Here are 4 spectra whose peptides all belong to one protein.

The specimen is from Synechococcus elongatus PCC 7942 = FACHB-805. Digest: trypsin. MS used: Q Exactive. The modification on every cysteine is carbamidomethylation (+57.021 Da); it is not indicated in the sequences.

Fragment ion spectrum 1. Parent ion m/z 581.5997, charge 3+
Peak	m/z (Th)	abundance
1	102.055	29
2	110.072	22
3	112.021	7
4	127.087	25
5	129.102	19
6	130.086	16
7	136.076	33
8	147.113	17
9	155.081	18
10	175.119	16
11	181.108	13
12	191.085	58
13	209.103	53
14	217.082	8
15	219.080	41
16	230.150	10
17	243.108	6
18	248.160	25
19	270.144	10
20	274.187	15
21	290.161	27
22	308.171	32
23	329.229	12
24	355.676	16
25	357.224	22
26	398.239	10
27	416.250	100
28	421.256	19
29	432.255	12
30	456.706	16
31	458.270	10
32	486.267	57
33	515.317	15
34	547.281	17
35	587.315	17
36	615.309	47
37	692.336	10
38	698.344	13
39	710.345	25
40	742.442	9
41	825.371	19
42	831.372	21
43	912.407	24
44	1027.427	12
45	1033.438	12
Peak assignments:
* 486.267 = b4
* 615.309 = b5
* 136.076 = immonium Y
* 102.055 = immonium E
* 710.345 = y5
* 912.407 = y7
* 357.224 = b3
* 825.371 = y6
* 129.102 = y1-H2O
* 147.113 = y1
* 547.281 = y4
* 587.315 = a5
* 456.706 = y7^2
* 130.086 = y1-NH3
* 355.676 = y5^2
* 698.344 = b6-H2O
* 1033.438 = b9
* 329.229 = a3
* 1027.427 = y8
* 432.255 = y3
* 458.270 = a4
* 692.336 = y5-H2O
Suggested sequence: RSLEETDSDYDREK
Est. probability: 0.99

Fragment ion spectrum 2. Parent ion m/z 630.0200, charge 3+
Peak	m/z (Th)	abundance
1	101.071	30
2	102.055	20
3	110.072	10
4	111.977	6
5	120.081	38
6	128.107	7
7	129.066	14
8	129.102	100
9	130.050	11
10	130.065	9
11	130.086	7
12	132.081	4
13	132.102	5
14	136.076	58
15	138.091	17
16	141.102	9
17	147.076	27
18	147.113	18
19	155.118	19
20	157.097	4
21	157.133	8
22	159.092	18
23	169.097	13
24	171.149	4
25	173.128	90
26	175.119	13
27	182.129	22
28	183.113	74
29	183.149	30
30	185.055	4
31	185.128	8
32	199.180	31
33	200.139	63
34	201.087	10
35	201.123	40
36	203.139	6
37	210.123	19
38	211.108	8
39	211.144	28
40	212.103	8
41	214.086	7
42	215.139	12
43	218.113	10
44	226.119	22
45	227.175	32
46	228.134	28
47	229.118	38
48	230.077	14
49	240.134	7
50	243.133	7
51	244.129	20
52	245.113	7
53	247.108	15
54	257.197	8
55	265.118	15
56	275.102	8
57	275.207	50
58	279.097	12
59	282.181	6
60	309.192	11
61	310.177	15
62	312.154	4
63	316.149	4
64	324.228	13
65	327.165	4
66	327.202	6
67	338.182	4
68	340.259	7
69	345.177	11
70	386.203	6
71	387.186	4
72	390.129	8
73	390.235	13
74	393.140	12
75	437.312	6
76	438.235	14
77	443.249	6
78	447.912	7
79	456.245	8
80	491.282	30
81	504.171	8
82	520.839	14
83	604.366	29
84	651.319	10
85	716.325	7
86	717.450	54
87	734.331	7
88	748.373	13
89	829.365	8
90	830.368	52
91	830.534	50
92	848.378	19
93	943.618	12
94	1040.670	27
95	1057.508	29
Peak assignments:
* 129.102 = y1-H2O
* 200.139 = a2
* 136.076 = immonium Y
* 717.450 = y6
* 830.368 = b7-H2O
* 275.207 = y2
* 830.534 = y7
* 491.282 = y4
* 101.071 = a1
* 604.366 = y5
* 228.134 = b2
* 1040.670 = y9
* 102.055 = immonium E
* 848.378 = b7
* 210.123 = b2-H2O
* 147.113 = y1
* 310.177 = b3-NH3
* 520.839 = y9^2
* 438.235 = b4-H2O
* 324.228 = int. PLI
* 390.235 = y3
* 393.140 = int. YDN
* 943.618 = y8
* 345.177 = int. TDK
* 309.192 = b3-H2O
* 257.197 = y2-H2O
* 456.245 = b4
* 211.108 = b2-NH3
* 734.331 = b6
* 716.325 = b6-H2O
* 130.086 = y1-NH3
* 340.259 = int. LIL
* 443.249 = int. LLTD
* 327.202 = b3
* 437.312 = int. PLIL
* 327.165 = int. TDK-H2O
Suggested sequence: QVVEYDNPLILLTDKK
Est. probability: 0.99

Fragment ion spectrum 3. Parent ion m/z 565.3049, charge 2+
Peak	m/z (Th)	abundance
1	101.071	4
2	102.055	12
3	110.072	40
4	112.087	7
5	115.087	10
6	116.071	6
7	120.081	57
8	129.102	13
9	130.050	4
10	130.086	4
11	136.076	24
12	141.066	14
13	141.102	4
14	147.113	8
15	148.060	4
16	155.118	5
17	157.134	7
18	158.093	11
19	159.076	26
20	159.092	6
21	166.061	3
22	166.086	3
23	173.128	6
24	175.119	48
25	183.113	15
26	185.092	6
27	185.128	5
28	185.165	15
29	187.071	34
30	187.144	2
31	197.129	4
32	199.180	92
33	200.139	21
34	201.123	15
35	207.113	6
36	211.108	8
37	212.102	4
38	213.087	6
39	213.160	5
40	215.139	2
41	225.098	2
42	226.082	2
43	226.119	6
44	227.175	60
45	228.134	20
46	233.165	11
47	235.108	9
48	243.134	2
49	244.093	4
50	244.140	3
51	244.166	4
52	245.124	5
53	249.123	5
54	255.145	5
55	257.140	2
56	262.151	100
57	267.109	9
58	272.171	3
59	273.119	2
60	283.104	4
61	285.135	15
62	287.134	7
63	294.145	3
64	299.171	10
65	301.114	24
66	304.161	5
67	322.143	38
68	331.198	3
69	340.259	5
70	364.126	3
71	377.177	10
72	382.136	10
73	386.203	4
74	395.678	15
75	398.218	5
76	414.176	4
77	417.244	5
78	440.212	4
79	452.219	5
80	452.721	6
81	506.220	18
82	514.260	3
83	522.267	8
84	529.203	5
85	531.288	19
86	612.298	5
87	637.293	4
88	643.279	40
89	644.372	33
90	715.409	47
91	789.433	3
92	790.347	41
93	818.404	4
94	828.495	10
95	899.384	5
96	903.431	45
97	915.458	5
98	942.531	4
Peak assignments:
* 262.151 = y2
* 199.180 = a2
* 227.175 = b2
* 120.081 = immonium F
* 175.119 = y1
* 903.431 = y7
* 790.347 = y6
* 643.279 = y5
* 110.072 = immonium H
* 322.143 = y5^2
* 506.220 = y4
* 285.135 = int. FH
* 395.678 = y6^2
* 102.055 = immonium E
* 158.093 = y1-NH3
* 382.136 = int. HED
* 377.177 = y3
* 267.109 = int. HE
* 112.087 = immonium R-NH3
* 452.219 = y7^2
* 245.124 = y2-NH3
* 340.259 = b3
* 529.203 = int. FHED
* 398.218 = int. LFH
* 414.176 = int. FHE
* 244.140 = y2-H2O
* 364.126 = int. HED-H2O
* 257.140 = int. FH-CO
Suggested sequence: LILFHEDSR
Est. probability: 0.99

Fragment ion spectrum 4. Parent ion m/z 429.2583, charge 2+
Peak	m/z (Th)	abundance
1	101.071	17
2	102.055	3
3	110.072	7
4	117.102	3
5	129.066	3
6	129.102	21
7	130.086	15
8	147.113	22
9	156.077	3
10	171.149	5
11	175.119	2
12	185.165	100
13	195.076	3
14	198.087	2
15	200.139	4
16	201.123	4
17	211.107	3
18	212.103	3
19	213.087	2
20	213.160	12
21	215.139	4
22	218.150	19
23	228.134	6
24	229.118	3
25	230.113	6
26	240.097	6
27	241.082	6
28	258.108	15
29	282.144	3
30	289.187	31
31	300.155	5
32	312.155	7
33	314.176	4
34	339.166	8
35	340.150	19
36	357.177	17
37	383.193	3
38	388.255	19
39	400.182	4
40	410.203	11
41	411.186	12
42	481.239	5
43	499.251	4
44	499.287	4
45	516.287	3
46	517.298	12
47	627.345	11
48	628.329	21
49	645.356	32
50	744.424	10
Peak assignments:
* 185.165 = a2
* 645.356 = y6
* 289.187 = y3
* 147.113 = y1
* 129.102 = y1-H2O
* 628.329 = y6-NH3
* 388.255 = y4
* 218.150 = y2
* 101.071 = immonium Q
* 357.177 = int. VQE
* 258.108 = int. QE
* 130.086 = y1-NH3
* 517.298 = y5
* 213.160 = b2
* 627.345 = y6-H2O
* 744.424 = y7
* 339.166 = int. VQE-H2O
* 228.134 = int. VQ
* 230.113 = int. QE-CO
* 240.097 = int. QE-H2O
* 300.155 = int. EVA
* 200.139 = y2-H2O
* 314.176 = y6-H2O^2
* 499.287 = y5-H2O
* 201.123 = y2-NH3
* 211.107 = int. EV-H2O
* 229.118 = int. EV
* 102.055 = immonium E
* 282.144 = int. EVA-H2O
Suggested sequence: LVQEVAAK
Est. probability: 0.99

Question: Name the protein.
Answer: Chaperonin GroEL 2 (groEL2, Q5N3T6, Synechococcus sp.).

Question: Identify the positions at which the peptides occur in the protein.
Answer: LILFHEDSR (4-12), LVQEVAAK (72-79), QVVEYDNPLILLTDKK (210-225), RSLEETDSDYDREK (350-363).

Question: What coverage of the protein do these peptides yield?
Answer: Of 555 residues, they cover 47 (8%).